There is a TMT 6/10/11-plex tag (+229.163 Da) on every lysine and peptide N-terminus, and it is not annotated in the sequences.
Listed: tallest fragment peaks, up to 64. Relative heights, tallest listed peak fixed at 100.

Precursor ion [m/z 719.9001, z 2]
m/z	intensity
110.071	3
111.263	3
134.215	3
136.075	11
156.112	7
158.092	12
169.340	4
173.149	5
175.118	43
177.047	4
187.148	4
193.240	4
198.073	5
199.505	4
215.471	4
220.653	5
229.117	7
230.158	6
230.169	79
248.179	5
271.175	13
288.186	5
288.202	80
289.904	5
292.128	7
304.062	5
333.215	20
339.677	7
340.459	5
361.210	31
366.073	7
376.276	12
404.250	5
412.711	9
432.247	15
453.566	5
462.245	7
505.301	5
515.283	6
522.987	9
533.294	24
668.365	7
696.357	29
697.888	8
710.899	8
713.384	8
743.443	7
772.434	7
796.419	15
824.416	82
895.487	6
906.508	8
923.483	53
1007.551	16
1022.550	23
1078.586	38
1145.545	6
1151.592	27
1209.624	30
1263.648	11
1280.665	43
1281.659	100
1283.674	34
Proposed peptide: MATYQVVELR 99%
Modifications: only the fixed ones
Precursor error: +0.3 ppm
Share of listed intensity explained: 64%
Bond coverage: 9 of 9
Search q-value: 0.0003
From protein: Sad1 and UNC84 domain containing 2 (SUN2, A0A8C0Q9P0)
Protein's organism: Canis lupus
Matched peaks: 175.118: y1, 288.202: y2, 743.443: y6, 906.508: y7, 1007.551: y8, 1078.586: y9, 361.210: b1, 432.247: b2, 533.294: b3, 696.357: b4, 824.416: b5, 923.483: b6, 1022.550: b7, 1151.592: b8, 158.092: y1-NH3, 271.175: y2-NH3, 515.283: b3-H2O, 333.215: a1, 404.250: a2, 505.301: a3, 668.365: a4, 796.419: a5, 895.487: a6, 710.899: precursor-H2O++, 229.117: int(VE), 292.128: int(YQ), 136.075: Y immonium, 230.169: tag ion

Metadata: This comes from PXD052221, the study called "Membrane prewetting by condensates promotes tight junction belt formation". The origin of the sample is Canis lupus familiaris. Sample conditions: strain: MDCK-II. Protein digestion was performed with trypsin. Instrument: Orbitrap Fusion Lumos.